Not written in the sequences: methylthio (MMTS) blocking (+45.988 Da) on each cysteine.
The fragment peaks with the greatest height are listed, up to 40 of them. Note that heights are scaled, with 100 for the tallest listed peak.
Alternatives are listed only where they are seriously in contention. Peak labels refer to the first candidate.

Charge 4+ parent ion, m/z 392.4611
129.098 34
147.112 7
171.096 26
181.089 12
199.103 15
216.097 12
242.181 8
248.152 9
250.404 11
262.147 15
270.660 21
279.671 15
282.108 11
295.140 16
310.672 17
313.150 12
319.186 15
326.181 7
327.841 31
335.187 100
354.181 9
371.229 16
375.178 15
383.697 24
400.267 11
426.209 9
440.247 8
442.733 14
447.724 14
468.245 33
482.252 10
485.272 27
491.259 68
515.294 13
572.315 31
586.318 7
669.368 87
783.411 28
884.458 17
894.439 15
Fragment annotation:
147.112,y1 +K
400.267,y3 +RP
515.294,y4 +D
572.315,y5 +G
669.368,y6 +P
335.187,y6^2+
783.411,y7 +N
884.458,y8 +T
442.733,y8^2+
491.259,y9^2+ +P
327.841,y9^3+
371.229,b3 +KIE
485.272,b4 +N
586.318,b5 +T
326.181,y6-H2O^2+
383.697,y7-NH3^2+
482.252,y9-H2O^2+
468.245,b4-NH3
216.097,internal NT
295.140,internal NTP-H2O
313.150,internal NTP
426.209,internal PGDR
Proposed peptide: KIENTPTNPGDRPK
Confidence: 0.99
Modifications: none
Precursor error: -0.6 ppm
Matched intensity: 68%
Cleavages seen: 10 of 13
Protein: Peptidyl-prolyl cis-trans isomerase (HPBE_LOCUS18682, A0A183G9Q2)
Neutral mass: 1565.815 Da
Order taken from the database: K1-E3, R12-P13

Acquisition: Sampled organism(s): Heligmosomoides polygyrus bakeri. Digestion of the proteins employed trypsin. The measurements were made on LTQ Orbitrap Elite.